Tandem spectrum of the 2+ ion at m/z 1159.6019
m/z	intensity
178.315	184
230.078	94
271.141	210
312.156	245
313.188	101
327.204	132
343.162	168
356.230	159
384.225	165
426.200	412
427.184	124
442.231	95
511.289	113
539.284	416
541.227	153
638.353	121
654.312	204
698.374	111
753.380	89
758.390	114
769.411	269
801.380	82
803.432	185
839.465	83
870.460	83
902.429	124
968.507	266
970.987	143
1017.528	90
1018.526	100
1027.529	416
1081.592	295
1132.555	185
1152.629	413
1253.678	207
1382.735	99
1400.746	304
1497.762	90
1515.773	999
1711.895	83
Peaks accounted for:
m/z 230.078: internal DN
m/z 271.141: internal AGAA
m/z 312.156: internal DPV
m/z 313.188: b4
m/z 327.204: internal PTK
m/z 343.162: internal DNI
m/z 356.230: a5
m/z 384.225: b5
m/z 426.200: internal PVDN
m/z 427.184: internal DPVD
m/z 442.231: internal VDNI
m/z 539.284: internal PVDNI
m/z 638.353: internal PVDNIV
m/z 698.374: internal PTKEEL
m/z 758.390: b15^2
m/z 803.432: y7
m/z 839.465: b9
m/z 968.507: b10
m/z 970.987: b19^2
m/z 1018.526: b20-18^2
m/z 1027.529: b20^2
m/z 1081.592: b11
m/z 1152.629: b12
m/z 1253.678: b13
m/z 1382.735: b14-18
m/z 1400.746: b14
m/z 1497.762: b15-18
m/z 1515.773: b15
m/z 1711.895: b17
Top hit: IAGAAPTKEELATFDPVDNIVF, 0.99
Modifications: none | Matched intensity: 80% | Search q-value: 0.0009 | Protein's organism: Homo sapiens | Observed mass: 2317.189 Da | Stretches of unproven order: I1-A4, P6-E9, P16-V17, D18-N19, V21-F22

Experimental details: organism=Homo sapiens. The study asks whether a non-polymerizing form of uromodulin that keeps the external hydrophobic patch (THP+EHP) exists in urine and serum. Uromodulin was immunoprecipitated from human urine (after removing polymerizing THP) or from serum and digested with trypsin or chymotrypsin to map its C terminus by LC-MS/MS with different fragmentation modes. Sample conditions: method: Orbitrap Fusion Lumos, chymotrypsin digest, EThcD. The digestion used chymotrypsin. Fragmented using HCD.